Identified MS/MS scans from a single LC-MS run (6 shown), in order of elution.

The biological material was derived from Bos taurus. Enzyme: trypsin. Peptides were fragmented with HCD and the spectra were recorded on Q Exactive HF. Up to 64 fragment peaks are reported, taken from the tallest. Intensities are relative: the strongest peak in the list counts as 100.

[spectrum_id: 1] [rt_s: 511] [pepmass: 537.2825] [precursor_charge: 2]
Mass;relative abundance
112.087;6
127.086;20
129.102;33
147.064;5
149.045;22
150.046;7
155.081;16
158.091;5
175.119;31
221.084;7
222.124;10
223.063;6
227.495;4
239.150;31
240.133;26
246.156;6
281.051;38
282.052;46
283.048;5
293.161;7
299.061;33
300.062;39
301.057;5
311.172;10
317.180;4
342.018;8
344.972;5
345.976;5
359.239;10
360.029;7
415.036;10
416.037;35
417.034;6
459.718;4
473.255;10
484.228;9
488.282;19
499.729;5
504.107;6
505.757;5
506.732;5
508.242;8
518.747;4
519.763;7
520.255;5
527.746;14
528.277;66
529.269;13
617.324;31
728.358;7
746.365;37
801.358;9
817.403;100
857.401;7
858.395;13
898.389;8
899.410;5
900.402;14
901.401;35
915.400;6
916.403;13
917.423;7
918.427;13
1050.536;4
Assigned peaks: 112.087 [imm. R-NH3], 158.091 [y1-NH3], 175.119 [y1], 239.150 [b2-H2O], 240.133 [b2-NH3], 246.156 [y2], 311.172 [b3-NH3], 359.239 [y3], 473.255 [y8 2+], 488.282 [y4], 528.277 [parent-H2O 2+], 617.324 [y5], 728.358 [y6-H2O], 746.365 [y6], 817.403 [y7]
Interpretation: QKAEEELAR
Certainty: confident, 99%
Elemental formula: C44H76N14O17
Explained intensity: 39%
Protein's organism: Bos taurus
Neutral mass: 1072.550 Da

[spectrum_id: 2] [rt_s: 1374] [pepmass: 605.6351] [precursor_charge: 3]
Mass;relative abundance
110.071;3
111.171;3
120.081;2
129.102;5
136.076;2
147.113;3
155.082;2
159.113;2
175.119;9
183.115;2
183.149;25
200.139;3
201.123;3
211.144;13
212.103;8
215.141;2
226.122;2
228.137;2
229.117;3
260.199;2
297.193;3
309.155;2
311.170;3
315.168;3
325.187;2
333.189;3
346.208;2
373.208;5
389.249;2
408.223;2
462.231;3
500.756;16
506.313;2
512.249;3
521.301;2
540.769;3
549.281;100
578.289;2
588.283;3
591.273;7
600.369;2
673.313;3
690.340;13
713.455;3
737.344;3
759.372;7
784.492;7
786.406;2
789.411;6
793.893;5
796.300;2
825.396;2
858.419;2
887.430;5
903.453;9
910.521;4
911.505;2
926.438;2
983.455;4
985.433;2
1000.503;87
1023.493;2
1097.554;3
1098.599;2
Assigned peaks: 175.119 [y1], 201.123 [a2], 229.117 [b2], 673.313 [y10 2+], 737.344 [y11 2+], 793.893 [y12 2+], 858.419 [y13 2+], 985.433 [b8]
Interpretation: VELQEEEQLQREER
Certainty: fairly confident, 90%
Elemental formula: C74H123N23O30
Explained intensity: 7%
Protein's organism: Bos taurus
Neutral mass: 1813.883 Da
Likely interfering peptide: LPPNVVEESAR (2+, m/z 605.82): 211.144 [b2], 333.189 [y3], 462.231 [y4], 591.273 [y5], 690.340 [y6], 789.411 [y7], 903.453 [y8], 1000.503 [y9], 1097.554 [y10]

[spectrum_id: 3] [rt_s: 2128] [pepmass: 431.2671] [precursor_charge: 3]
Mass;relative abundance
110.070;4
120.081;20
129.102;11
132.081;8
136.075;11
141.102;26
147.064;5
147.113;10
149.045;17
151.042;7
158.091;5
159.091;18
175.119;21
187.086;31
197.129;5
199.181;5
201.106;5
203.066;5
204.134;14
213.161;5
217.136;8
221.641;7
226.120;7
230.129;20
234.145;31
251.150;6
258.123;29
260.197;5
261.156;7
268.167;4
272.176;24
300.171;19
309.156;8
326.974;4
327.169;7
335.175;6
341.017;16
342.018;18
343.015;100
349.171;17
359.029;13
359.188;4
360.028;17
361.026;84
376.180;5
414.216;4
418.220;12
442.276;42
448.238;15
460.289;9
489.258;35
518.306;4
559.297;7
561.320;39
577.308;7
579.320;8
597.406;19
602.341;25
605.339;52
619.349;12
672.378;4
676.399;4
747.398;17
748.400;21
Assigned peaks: 120.081 [imm. F], 158.091 [y1-NH3], 175.119 [y1], 217.136 [a2], 460.289 [y8 2+], 597.406 [y5]
Interpretation: FPKPPQPVLLR
Certainty: fairly confident, 90%
Elemental formula: C63H102N16O13
Explained intensity: 8%
Protein's organism: Bos taurus
Neutral mass: 1290.779 Da

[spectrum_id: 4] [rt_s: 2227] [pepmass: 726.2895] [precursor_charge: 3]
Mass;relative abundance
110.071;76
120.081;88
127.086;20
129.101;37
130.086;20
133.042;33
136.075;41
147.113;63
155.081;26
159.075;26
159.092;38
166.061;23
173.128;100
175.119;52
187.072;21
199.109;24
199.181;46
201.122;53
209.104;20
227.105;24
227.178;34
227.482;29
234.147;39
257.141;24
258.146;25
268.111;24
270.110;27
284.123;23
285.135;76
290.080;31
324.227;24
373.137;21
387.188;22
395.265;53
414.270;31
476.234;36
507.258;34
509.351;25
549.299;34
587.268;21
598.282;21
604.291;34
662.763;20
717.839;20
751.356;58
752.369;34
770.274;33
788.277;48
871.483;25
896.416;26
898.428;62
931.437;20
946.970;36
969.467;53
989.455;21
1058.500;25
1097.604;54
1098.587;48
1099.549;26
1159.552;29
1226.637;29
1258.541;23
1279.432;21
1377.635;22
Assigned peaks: 110.071 [imm. H], 120.081 [imm. F], 129.101 [y1-H2O], 130.086 [y1-NH3], 133.042 [imm. C(cam)], 147.113 [y1], 258.146 [y2-H2O], 387.188 [y3-H2O], 476.234 [y4], 587.268 [y5-NH3], 604.291 [y5], 751.356 [y6], 770.274 [b7-H2O], 788.277 [b7], 898.428 [y7], 969.467 [y8], 1258.541 [y10], 1279.432 [b11]
Interpretation: MHGNTC[Carbamidomethyl]SMC[Carbamidomethyl]EAFFQAEEK
Certainty: fairly confident, 90%
Elemental formula: C89H133N25O31S4
Explained intensity: 33%
Protein's organism: Bos taurus
Neutral mass: 2175.847 Da

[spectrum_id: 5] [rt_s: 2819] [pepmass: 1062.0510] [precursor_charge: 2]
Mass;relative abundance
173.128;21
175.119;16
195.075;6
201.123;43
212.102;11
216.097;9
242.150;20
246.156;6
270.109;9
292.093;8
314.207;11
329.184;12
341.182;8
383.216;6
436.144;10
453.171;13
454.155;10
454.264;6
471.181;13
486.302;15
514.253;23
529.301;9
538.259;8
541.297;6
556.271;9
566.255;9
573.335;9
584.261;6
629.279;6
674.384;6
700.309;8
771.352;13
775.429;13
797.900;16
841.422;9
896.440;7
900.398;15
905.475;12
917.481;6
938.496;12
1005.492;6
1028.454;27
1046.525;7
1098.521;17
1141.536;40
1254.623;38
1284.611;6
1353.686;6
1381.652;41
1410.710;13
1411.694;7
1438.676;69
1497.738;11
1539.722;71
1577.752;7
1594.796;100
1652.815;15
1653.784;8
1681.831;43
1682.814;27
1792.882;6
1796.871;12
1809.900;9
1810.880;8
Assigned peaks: 173.128 [a2], 175.119 [y1], 201.123 [b2], 216.097 [int. QS], 242.150 [int. IQ], 246.156 [y2], 314.207 [b3], 329.184 [int. IQS], 341.182 [int. PSGV], 383.216 [y3], 454.264 [int. PSGVI], 514.253 [y4], 529.301 [b5], 629.279 [y5], 700.309 [y6], 771.352 [y7], 797.900 [y15 2+], 841.422 [y16 2+], 896.440 [y17-H2O 2+], 900.398 [y8], 1028.454 [y9], 1141.536 [y10], 1254.623 [y11], 1353.686 [y12], 1410.710 [y13], 1497.738 [y14], 1577.752 [y15-NH3], 1594.796 [y15], 1681.831 [y16], 1792.882 [y17-NH3], 1809.900 [y17]
Interpretation: TVIQSPSGVILQEAADMHAR
Certainty: confident, 99%
Elemental formula: C90H151N27O30S
Explained intensity: 54%
Protein's organism: Bos taurus
Neutral mass: 2122.087 Da
Likely interfering peptide: NPDGSITGPWC[Carbamidomethyl]YTTSPTLR (2+, m/z 1061.99): 212.102 [b2], 471.181 [b5], 486.302 [y4], 573.335 [y5], 674.384 [y6], 775.429 [y7], 938.496 [y8], 1098.521 [y9], 1381.652 [y11], 1438.676 [y12], 1539.722 [y13], 1652.815 [y14]

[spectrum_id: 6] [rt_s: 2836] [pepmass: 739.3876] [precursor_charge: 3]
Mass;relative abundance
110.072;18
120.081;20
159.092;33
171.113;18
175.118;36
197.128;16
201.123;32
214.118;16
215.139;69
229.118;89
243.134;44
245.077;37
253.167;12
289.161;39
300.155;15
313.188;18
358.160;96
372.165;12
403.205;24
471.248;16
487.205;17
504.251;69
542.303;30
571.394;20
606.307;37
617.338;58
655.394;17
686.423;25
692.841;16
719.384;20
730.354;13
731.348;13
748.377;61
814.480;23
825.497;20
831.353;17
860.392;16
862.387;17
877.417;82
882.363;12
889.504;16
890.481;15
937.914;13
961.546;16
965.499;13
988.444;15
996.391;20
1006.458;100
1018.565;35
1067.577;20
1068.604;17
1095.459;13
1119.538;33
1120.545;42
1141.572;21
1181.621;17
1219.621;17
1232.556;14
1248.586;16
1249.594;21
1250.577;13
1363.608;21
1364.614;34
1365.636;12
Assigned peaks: 159.092 [imm. W], 175.118 [y1], 253.167 [b2-NH3], 542.303 [y5-CH4SO], 606.307 [y5], 692.841 [b13 2+], 719.384 [y6], 825.497 [y8-CH4SO], 1141.572 [b11]
Interpretation: LRPGTQC[Carbamidomethyl]TVAGWGLIGLNM[Oxidation]R
Certainty: fairly confident, 90%
Elemental formula: C95H158N30O27S2
Explained intensity: 13%
Protein's organism: Bos taurus
Neutral mass: 2215.141 Da